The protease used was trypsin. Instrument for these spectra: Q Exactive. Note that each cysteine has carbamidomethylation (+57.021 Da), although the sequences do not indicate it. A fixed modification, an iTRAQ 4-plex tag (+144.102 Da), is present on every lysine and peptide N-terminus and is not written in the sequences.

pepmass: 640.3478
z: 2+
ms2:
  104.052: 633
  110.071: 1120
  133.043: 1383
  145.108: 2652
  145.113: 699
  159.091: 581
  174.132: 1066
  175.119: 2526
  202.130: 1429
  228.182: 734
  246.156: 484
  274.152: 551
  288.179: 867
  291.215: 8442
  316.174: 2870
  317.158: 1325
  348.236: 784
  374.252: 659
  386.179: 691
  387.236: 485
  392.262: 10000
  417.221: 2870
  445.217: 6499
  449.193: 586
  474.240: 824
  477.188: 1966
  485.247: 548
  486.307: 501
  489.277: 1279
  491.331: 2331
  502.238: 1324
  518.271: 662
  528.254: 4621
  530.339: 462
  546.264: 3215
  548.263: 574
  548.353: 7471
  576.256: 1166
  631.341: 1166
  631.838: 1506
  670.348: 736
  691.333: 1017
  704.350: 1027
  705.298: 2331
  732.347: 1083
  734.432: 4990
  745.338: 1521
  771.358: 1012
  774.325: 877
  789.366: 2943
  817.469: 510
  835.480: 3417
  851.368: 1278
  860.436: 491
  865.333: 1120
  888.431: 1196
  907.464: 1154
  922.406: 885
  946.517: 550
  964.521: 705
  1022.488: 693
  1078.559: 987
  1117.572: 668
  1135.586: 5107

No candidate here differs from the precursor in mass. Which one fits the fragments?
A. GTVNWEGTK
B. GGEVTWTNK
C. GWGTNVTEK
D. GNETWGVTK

It is D, GNETWGVTK. Matching b and y ions: 5 for A, 3 for B, 5 for C and 15 for D.

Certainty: secure
What each peak is: 145.108 [tag ion], 159.091 [Imm-W], 202.130 [b1], 288.179 [a2], 291.215 [y1], 316.174 [b2], 374.252 [y2-H2O], 392.262 [y2], 417.221 [a3], 445.217 [b3], 491.331 [y3], 518.271 [a4], 528.254 [b4-H2O], 530.339 [y4-H2O], 546.264 [b4], 548.353 [y4], 631.341 [precursor-H2O^2+], 631.838 [precursor-NH3^2+], 704.350 [a5], 732.347 [b5], 734.432 [y5], 771.358 [b6-H2O], 789.366 [b6], 817.469 [y6-H2O], 835.480 [y6], 860.436 [a7], 888.431 [b7], 946.517 [y7-H2O], 964.521 [y7], 1078.559 [y8]